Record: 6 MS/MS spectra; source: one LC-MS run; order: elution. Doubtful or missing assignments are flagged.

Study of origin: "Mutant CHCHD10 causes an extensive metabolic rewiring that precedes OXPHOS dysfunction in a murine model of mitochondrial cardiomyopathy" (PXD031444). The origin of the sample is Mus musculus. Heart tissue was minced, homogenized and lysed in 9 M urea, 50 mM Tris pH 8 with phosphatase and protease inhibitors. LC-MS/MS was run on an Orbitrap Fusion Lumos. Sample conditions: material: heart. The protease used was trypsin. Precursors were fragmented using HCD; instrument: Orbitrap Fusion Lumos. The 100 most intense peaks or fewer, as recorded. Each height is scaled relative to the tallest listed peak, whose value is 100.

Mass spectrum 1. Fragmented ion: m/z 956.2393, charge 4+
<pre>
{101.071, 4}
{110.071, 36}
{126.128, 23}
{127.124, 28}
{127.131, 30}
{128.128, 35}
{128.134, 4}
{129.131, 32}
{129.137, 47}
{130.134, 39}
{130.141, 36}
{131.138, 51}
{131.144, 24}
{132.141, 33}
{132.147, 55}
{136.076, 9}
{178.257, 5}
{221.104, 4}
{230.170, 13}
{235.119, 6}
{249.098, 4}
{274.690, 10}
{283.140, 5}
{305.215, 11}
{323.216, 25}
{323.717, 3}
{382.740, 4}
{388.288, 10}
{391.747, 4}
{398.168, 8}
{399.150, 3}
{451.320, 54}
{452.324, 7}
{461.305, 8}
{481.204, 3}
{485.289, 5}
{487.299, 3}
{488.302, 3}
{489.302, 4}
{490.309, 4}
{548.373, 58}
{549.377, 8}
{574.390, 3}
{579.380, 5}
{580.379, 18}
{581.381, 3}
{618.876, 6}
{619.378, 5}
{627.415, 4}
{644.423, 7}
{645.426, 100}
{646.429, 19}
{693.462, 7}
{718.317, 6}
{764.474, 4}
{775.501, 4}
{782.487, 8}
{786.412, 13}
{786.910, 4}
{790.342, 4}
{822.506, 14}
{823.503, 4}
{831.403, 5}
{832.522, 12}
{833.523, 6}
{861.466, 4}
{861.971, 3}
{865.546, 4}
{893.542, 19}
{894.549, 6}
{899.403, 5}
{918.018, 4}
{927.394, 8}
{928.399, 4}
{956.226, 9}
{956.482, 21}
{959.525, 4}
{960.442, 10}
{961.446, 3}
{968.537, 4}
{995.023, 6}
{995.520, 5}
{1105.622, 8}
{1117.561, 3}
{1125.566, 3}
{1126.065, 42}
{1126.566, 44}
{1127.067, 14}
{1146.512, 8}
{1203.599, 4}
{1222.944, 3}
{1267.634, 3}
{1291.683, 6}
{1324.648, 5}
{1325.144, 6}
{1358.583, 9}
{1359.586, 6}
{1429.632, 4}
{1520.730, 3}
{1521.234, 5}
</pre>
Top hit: FK(+304.21)LEAPDADELPRSDFDPGQDTYQHPPK(+304.21)
Probability correct: 0.99
Modifications: a TMTpro tag on K2 and a TMTpro tag on K28
Elemental formula: C159[13C]14H259N39[15N]4O54
Theoretical neutral mass: 3820.9194 Da
Bond coverage: 13 of 27
Protein match: Aconitate hydratase, mitochondrial (Aco2, Q99KI0)
Residues: 522-549
Neutral mass: 3820.928 Da
Explained peaks: 101.071 is imm(Q), 110.071 is imm(H), 126.128 is reporter, 127.124 is reporter, 127.131 is reporter, 128.128 is reporter, 128.134 is reporter, 129.131 is reporter, 129.137 is reporter, 130.134 is reporter, 130.141 is reporter, 131.138 is reporter, 131.144 is reporter, 132.141 is reporter, 132.147 is reporter, 136.076 is imm(Y), 235.119 is int HP, 274.690 is y2++, 283.140 is int PGQ, 305.215 is whole tag, 323.216 is y3++, 323.717 is y3++ 13C, 391.747 is y4++, 398.168 is int DPGQ, 399.150 is int PDAD, 451.320 is y1, 452.324 is y1 13C, 548.373 is y2, 549.377 is y2 13C, 580.379 is b2, 581.381 is b2 13C, 627.415 is y3-H2O, 645.426 is y3, 646.429 is y3 13C, 693.462 is b3, 718.317 is int PRSDFD, 764.474 is y4-H2O, 782.487 is y4, 786.412 is y11++, 786.910 is y11++ 13C, 822.506 is b4, 823.503 is b4 13C, 865.546 is a5, 893.542 is b5, 894.549 is b5 13C, 995.023 is b15++, 995.520 is b15++ 13C, 1105.622 is b7, 1126.065 is b17++, 1126.566 is b17++ 13C, 1127.067 is b17++ 13C2, 1291.683 is b9, 1324.648 is b21++, 1325.144 is b21++ 13C, 1520.730 is b24++, 1521.234 is b24++ 13C

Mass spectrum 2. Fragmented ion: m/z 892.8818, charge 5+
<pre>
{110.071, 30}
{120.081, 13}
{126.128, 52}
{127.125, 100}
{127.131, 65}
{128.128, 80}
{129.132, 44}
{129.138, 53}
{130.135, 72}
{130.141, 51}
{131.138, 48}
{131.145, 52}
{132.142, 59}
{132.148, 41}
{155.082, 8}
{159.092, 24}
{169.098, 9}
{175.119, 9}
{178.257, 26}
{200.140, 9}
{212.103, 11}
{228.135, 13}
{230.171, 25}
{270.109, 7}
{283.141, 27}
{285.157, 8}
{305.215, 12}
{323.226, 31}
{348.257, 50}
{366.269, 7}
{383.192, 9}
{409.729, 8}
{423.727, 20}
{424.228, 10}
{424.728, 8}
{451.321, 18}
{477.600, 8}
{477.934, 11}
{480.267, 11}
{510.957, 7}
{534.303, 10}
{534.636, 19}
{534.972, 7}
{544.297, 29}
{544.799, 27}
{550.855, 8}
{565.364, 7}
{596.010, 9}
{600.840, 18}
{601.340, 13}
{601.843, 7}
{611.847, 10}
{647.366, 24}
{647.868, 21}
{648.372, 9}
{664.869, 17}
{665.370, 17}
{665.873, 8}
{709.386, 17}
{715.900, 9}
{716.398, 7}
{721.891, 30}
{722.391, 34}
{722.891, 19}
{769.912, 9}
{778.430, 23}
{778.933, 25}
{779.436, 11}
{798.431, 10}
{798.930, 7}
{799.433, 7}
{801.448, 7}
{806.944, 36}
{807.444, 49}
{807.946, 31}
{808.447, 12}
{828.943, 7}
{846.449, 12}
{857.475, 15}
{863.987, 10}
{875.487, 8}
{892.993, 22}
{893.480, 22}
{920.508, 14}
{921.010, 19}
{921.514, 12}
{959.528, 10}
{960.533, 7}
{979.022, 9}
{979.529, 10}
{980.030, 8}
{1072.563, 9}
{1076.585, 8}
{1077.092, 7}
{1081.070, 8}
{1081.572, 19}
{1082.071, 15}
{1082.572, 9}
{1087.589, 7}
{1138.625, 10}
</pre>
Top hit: (+304.21)-FQEHLQLQNLGINPANIGFSTLTM(+15.99)ESDK(+304.21)FIC(+57.02)IR with an M+1 precursor
Probability correct: 0.75
Could also be: (+304.21)-FQEHLQLQNLGINPAN(+0.98)IGFSTLTM(+15.99)ESDK(+304.21)FIC(+57.02)IR (confidence 0.05); (+304.21)-FQEHLQLQNLGINP(+15.99)ANIGFSTLTMESDK(+304.21)FIC(+57.02)IR with an M+1 precursor (confidence 0.05)
Neutral mass: 4459.373 Da (M+1 peak)
Explained peaks for the first candidate: 110.071 is imm(H), 120.081 is imm(F), 126.128 is reporter, 127.125 is reporter, 127.131 is reporter, 128.128 is reporter, 129.132 is reporter, 129.138 is reporter, 130.135 is reporter, 130.141 is reporter, 131.138 is reporter, 131.145 is reporter, 132.142 is reporter, 132.148 is reporter, 175.119 is y1, 283.141 is int NPA, 285.157 is int NLG, 305.215 is whole tag, 423.727 is b4++, 424.228 is b4++ 13C, 424.728 is b4++ 13C2, 480.267 is b5++, 544.297 is b6++, 544.799 is b6++ 13C, 600.840 is b7++, 601.340 is b7++ 13C, 601.843 is b7++ 13C2, 664.869 is b8++, 665.370 is b8++ 13C, 665.873 is b8++ 13C2, 709.386 is b3, 721.891 is b9++, 722.391 is b9++ 13C, 722.891 is b9++ 13C2, 778.430 is b10++, 778.933 is b10++ 13C, 779.436 is b10++ 13C2, 798.431 is b11-NH3++, 798.930 is b11-NH3++ 13C, 799.433 is b11-NH3++ 13C2, 806.944 is b11++, 807.444 is b11++ 13C, 807.946 is b11++ 13C2, 808.447 is b11++ 13C3, 846.449 is b4, 920.508 is b13++, 921.010 is b13++ 13C, 921.514 is b13++ 13C2, 959.528 is b5, 960.533 is b5 13C, 1087.589 is b6

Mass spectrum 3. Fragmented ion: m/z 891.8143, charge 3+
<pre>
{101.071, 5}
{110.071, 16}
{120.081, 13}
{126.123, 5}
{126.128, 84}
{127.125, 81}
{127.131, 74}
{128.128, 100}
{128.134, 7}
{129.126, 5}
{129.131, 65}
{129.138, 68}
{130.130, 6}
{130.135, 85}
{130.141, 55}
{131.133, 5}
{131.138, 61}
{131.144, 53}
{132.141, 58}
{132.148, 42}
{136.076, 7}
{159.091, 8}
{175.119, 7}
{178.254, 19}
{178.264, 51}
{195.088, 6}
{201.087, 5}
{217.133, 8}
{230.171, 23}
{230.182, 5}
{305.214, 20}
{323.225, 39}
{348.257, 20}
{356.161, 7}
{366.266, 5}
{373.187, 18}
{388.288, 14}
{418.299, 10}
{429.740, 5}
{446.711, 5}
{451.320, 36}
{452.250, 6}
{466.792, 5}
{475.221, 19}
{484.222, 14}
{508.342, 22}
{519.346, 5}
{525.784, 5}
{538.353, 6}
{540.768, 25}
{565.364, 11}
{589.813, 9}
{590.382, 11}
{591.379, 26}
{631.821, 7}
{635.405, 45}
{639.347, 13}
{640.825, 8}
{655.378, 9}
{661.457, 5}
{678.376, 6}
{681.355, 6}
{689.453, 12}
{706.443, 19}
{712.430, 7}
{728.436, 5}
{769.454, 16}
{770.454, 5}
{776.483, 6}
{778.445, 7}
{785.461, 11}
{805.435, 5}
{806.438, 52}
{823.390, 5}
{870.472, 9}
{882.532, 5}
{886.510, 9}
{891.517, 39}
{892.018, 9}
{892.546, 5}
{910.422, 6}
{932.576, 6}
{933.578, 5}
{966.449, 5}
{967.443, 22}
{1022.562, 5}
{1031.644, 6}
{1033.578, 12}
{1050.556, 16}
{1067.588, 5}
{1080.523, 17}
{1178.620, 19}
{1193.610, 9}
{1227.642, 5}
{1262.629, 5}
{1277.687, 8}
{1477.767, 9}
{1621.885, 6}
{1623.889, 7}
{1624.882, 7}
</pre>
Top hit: (+304.21)-DSW(+15.99)NSGIISVMSALSVAPSK(+304.21)
Probability correct: 0.35
Neutral mass: 2672.421 Da
Explained peaks: 126.123 is reporter, 126.128 is reporter, 127.125 is reporter, 127.131 is reporter, 128.128 is reporter, 128.134 is reporter, 129.126 is reporter, 129.131 is reporter, 129.138 is reporter, 130.130 is reporter, 130.135 is reporter, 130.141 is reporter, 131.133 is reporter, 131.138 is reporter, 131.144 is reporter, 132.141 is reporter, 132.148 is reporter, 159.091 is imm(W), 305.214 is whole tag, 451.320 is y1, 538.353 is y2, 635.405 is y3, 681.355 is a3, 706.443 is y4, 823.390 is b4, 910.422 is b5, 967.443 is b6, 1080.523 is b7, 1193.610 is b8, 1262.629 is b9-H2O

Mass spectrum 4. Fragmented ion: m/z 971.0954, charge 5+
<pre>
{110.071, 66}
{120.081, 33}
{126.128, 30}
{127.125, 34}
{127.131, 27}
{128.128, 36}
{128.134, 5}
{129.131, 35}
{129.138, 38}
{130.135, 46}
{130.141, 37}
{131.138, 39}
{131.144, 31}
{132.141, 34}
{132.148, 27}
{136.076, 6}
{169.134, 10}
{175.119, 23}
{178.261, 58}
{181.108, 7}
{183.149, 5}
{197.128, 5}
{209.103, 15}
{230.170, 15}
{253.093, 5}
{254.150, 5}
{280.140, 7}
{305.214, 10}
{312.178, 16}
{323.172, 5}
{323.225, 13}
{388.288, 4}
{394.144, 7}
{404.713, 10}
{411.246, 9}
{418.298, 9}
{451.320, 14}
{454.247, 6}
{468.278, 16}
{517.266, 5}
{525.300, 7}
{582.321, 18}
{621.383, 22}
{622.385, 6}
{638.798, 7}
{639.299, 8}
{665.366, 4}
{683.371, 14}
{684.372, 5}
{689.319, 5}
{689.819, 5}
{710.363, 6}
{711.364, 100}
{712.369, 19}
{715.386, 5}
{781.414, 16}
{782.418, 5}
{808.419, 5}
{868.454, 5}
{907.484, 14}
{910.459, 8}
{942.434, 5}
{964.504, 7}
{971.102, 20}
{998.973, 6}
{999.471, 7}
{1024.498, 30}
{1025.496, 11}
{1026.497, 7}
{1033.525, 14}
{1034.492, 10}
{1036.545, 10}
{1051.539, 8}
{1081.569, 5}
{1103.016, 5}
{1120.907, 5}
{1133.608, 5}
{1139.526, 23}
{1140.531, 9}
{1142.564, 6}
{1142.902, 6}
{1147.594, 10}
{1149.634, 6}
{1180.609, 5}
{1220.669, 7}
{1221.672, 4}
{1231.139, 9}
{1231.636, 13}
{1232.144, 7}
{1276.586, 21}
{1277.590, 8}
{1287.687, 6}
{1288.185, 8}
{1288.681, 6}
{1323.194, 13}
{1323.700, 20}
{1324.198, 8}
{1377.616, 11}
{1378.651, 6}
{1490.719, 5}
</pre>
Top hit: (+304.21)-YGGEPVGSFVQPC(+57.02)LRPLMPAIAHALFMDITHDNEC(+57.02)PIVHR with an M+2 precursor
Probability correct: 0.99
Modifications: a TMTpro tag on the N-terminus, carbamidomethylation on C13 and carbamidomethylation on C35
Elemental formula: C210[13C]7H335N57[15N]2O59S4
Theoretical neutral mass: 4848.4086 Da
Bond coverage: 26 of 39
Protein match: Glycogen debranching enzyme (Agl, F8VPN4)
Residues: 596-635
Neutral mass: 4850.441 Da (M+2 peak)
Explained peaks: 110.071 is imm(H), 120.081 is imm(F), 126.128 is reporter, 127.125 is reporter, 127.131 is reporter, 128.128 is reporter, 128.134 is reporter, 129.131 is reporter, 129.138 is reporter, 130.135 is reporter, 130.141 is reporter, 131.138 is reporter, 131.144 is reporter, 132.141 is reporter, 132.148 is reporter, 136.076 is imm(Y), 169.134 is int PV-CO, 175.119 is y1, 181.108 is int AH-CO, 197.128 is int PV, 209.103 is int AH, 253.093 is int HD, 254.150 is int PVG, 280.140 is int AHA, 305.214 is whole tag, 312.178 is y2, 394.144 is int FMD, 411.246 is y3, 468.278 is b1, 525.300 is b2, 582.321 is b3, 621.383 is y5, 622.385 is y5 13C, 638.798 is y10++, 639.299 is y10++ 13C, 683.371 is a4, 684.372 is a4 13C, 689.319 is y11++, 689.819 is y11++ 13C, 711.364 is b4, 712.369 is b4 13C, 781.414 is y6, 782.418 is y6 13C, 808.419 is b5, 907.484 is b6, 910.459 is y7, 942.434 is y15++, 964.504 is b7, 998.973 is y16++, 999.471 is y16++ 13C, 1024.498 is y8, 1025.496 is y8 13C, 1026.497 is y8 13C2, 1033.525 is b8-H2O, 1034.492 is y17++, 1051.539 is b8, 1081.569 is b17++, 1103.016 is y18++, 1139.526 is y9, 1140.531 is y9 13C, 1231.139 is b20++, 1231.636 is b20++ 13C, 1232.144 is b20++ 13C2, 1276.586 is y10, 1277.590 is y10 13C, 1287.687 is b21++, 1288.185 is b21++ 13C, 1288.681 is b21++ 13C2, 1323.194 is b22++, 1323.700 is b22++ 13C, 1324.198 is b22++ 13C2, 1490.719 is y12

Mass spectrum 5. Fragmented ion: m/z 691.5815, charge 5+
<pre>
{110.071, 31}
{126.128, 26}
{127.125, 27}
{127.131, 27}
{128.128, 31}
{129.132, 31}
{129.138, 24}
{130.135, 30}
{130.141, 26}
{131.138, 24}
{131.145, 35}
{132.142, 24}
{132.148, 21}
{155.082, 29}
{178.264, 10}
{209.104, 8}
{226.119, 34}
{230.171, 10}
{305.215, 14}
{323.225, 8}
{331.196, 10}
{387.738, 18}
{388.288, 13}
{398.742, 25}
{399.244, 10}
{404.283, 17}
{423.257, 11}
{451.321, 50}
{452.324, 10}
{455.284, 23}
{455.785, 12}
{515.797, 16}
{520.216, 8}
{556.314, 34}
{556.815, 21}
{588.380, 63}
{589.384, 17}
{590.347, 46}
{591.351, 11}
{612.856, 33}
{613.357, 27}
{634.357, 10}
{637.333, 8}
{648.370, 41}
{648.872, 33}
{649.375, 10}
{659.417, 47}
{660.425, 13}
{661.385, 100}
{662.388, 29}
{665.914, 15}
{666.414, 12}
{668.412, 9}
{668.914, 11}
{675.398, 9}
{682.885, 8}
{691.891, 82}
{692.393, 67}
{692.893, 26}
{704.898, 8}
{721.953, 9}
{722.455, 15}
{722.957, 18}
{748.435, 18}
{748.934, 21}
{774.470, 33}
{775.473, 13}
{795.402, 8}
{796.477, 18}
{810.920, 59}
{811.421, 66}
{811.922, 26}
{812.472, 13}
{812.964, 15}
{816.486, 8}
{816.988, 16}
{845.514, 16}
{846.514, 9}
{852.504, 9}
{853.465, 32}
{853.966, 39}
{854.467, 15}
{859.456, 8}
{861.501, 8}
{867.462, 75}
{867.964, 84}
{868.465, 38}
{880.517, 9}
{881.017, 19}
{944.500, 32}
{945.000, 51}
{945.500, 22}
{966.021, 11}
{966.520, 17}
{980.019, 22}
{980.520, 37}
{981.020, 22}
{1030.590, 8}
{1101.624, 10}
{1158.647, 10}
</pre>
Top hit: (+304.21)-VADALANAAGHLDD(-18.01)LPGALSALSDLHAHK(+304.21)
Probability correct: 0.45
Could also be: (+304.21)-VADALANAAGHLD(-18.01)DLPGALSALSDLHAHK(+304.21) (confidence 0.45)
The peaks do not settle the modification site.
Neutral mass: 3452.871 Da
Explained peaks for the first candidate: 110.071 is imm(H), 126.128 is reporter, 127.125 is reporter, 127.131 is reporter, 128.128 is reporter, 129.132 is reporter, 129.138 is reporter, 130.135 is reporter, 130.141 is reporter, 131.138 is reporter, 131.145 is reporter, 132.142 is reporter, 132.148 is reporter, 155.082 is int PG, 209.104 is int HA, 226.119 is int PGA, 305.215 is whole tag, 398.742 is y4++, 399.244 is y4++ 13C, 404.283 is b1, 451.321 is y1, 452.324 is y1 13C, 455.284 is y5++, 455.785 is y5++ 13C, 556.314 is y7++, 556.815 is y7++ 13C, 588.380 is y2, 589.384 is y2 13C, 590.347 is b3, 591.351 is b3 13C, 612.856 is y8++, 613.357 is y8++ 13C, 648.370 is y9++, 648.872 is y9++ 13C, 649.375 is y9++ 13C2, 659.417 is y3, 660.425 is y3 13C, 661.385 is b4, 662.388 is b4 13C, 682.885 is y10-H2O++, 704.898 is b12++, 748.435 is y11++, 748.934 is y11++ 13C, 774.470 is b5, 775.473 is b5 13C, 796.477 is y4, 810.920 is b14++, 811.421 is b14++ 13C, 811.922 is b14++ 13C2, 845.514 is b6, 846.514 is b6 13C, 867.462 is b15++, 867.964 is b15++ 13C, 868.465 is b15++ 13C2, 944.500 is b17++, 945.000 is b17++ 13C, 945.500 is b17++ 13C2, 980.019 is b18++, 980.520 is b18++ 13C, 981.020 is b18++ 13C2, 1030.590 is b8, 1101.624 is b9, 1158.647 is b10

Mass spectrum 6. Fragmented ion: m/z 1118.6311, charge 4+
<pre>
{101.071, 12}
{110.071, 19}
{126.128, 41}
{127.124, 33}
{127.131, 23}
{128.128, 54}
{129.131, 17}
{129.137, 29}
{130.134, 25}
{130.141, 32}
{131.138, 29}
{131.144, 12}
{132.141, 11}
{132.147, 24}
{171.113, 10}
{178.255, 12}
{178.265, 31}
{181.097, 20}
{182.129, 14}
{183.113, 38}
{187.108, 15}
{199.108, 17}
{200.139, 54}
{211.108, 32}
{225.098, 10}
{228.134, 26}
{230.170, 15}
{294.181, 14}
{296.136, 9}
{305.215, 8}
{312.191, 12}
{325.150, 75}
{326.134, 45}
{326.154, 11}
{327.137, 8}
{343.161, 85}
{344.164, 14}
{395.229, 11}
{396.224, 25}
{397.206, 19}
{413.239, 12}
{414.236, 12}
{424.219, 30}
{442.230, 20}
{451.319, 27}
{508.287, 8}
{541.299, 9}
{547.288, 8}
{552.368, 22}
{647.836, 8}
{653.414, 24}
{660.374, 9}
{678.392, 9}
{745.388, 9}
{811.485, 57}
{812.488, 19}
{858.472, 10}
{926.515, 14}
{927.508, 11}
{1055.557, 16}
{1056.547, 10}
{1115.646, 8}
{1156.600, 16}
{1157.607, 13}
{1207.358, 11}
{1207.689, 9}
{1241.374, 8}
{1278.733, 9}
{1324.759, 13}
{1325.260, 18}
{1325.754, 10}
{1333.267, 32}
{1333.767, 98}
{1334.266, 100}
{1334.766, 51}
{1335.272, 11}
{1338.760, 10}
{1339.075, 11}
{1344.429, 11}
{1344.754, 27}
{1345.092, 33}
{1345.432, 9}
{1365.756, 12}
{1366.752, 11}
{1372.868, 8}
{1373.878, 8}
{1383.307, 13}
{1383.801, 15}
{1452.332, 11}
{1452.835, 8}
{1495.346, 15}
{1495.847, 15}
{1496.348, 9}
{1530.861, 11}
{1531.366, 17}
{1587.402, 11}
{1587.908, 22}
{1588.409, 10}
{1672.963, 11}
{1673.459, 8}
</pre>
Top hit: QVDVPTLTGAFGILASHVPTLQVLRPGLVVVHTEDGTTTK(+304.21)
Probability correct: 0.90
Modifications: a TMTpro tag on K40
Elemental formula: C195[13C]7H333N51[15N]2O60
Theoretical neutral mass: 4470.4811 Da
Bond coverage: 11 of 39
Protein match: ATP synthase F(1) complex subunit delta, mitochondrial (Atp5f1d, Q9D3D9)
Residues: 57-96
Neutral mass: 4470.495 Da
Explained peaks: 101.071 is a1, 110.071 is imm(H), 126.128 is reporter, 127.124 is reporter, 127.131 is reporter, 128.128 is reporter, 129.131 is reporter, 129.137 is reporter, 130.134 is reporter, 130.141 is reporter, 131.138 is reporter, 131.144 is reporter, 132.141 is reporter, 132.147 is reporter, 171.113 is int GI, 181.097 is int PT-H2O, 199.108 is int PT, 200.139 is a2, 211.108 is b2-NH3, 225.098 is int SH, 228.134 is b2, 294.181 is int PTL-H2O, 296.136 is int ASH, 305.215 is whole tag, 312.191 is int PTL, 325.150 is b3-H2O, 326.134 is b3-NH3, 326.154 is b3-H2O 13C, 327.137 is b3-NH3 13C, 343.161 is b3, 344.164 is b3 13C, 413.239 is int PTLT, 414.236 is a4, 424.219 is b4-H2O, 442.230 is b4, 451.319 is y1, 541.299 is int PTLTGA, 552.368 is y2, 653.414 is y3, 811.485 is y5, 812.488 is y5 13C, 926.515 is y6, 1055.557 is y7, 1156.600 is y8, 1157.607 is y8 13C, 1324.759 is y22-NH3++, 1325.260 is y22-NH3++ 13C, 1325.754 is y22-NH3++ 13C2, 1333.267 is y22++, 1333.767 is y22++ 13C, 1334.266 is y22++ 13C2, 1334.766 is y22++ 13C3